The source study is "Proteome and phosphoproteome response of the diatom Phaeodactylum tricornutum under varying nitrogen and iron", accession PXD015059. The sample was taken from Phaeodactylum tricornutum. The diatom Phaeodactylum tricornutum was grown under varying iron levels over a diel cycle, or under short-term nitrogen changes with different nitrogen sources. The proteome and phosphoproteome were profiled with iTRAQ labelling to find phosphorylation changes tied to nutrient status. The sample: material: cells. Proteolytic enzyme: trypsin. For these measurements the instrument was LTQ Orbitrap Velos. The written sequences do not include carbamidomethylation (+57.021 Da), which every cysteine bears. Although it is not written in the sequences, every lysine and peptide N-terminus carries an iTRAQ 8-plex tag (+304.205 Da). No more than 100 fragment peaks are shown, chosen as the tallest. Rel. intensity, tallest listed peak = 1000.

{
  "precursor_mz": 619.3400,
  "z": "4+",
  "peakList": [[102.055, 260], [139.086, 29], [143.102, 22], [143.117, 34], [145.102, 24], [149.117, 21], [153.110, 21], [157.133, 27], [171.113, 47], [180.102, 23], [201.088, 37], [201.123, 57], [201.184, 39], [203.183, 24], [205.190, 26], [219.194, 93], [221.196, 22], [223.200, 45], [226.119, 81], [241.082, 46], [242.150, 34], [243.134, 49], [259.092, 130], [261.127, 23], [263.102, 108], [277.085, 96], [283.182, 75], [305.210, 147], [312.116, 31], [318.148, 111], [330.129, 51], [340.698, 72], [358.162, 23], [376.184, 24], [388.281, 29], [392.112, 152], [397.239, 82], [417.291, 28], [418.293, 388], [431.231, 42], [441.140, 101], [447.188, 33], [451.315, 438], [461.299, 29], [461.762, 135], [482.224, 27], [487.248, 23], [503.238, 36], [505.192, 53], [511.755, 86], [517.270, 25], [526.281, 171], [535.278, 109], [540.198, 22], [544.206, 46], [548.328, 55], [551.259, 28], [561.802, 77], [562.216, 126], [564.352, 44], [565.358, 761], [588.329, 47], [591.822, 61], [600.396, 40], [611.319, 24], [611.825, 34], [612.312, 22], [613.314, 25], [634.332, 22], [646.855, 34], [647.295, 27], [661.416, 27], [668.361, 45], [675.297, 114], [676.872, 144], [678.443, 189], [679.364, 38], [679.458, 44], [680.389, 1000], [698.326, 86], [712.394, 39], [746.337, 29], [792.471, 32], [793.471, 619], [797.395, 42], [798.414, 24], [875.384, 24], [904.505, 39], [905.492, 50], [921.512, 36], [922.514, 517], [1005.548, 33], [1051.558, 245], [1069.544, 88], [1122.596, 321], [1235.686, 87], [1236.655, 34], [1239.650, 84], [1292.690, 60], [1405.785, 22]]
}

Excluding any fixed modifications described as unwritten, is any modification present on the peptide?
Yes. Mods: oxidation on M11.

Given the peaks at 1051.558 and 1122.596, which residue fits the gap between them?
The difference is 71.038, which corresponds to alanine (A), residue mass 71.037.

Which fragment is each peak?
451.315 is y1 | 283.182 is y2++ | 678.443 is y3 | 397.239 is y4++ | 461.762 is y5++ | 1069.544 is y6 | 535.278 is y6++ | 591.822 is y7++ | 1239.650 is y8 | 676.872 is y9++ | 712.394 is y10++ | 418.293 is b1 | 565.358 is b2 | 680.389 is b3 | 793.471 is b4 | 922.514 is b5 | 1051.558 is b6 | 1122.596 is b7 | 1235.686 is b8 | 1292.690 is b9 | 1405.785 is b10 | 548.328 is y2-NH3 | 661.416 is y3-NH3 | 905.492 is y5-NH3 | 1005.548 is y6-CH4SO | 526.281 is y6-H2O++ | 611.319 is y8-H2O++ | 611.825 is y8-NH3++ | 668.361 is y9-NH3++ | 904.505 is b5-H2O | 143.117 is internal-IG-CO | 171.113 is internal-IG | 201.088 is internal-EA | 241.082 is internal-EE-H2O | 242.150 is internal-AIG | 243.134 is internal-IE | 259.092 is internal-EE | 261.127 is internal-LM(ox) | 263.102 is internal-FD | 277.085 is internal-M(ox)E | 312.116 is internal-EEA-H2O | 318.148 is internal-GLM(ox) | 330.129 is internal-EEA | 358.162 is internal-DIE | 376.184 is internal-FDI | 392.112 is internal-M(ox)ED | 431.231 is internal-IGLM(ox) | 447.188 is internal-GLM(ox)E | 505.192 is internal-LM(ox)ED | 102.055 is imm(E) | 305.210 is whole tag

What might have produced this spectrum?
IFDIEEAIGLM(ox)EDLNK (confidence 99%)

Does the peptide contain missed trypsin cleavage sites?
Zero.

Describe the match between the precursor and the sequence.
From the calculated m/z, 619.3382, an error of +3.0 ppm follows.

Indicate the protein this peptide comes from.
Glutathione S-transferase (PTTT1_LOCUS40471, A0A8J9XAF6), residues 89 to 104.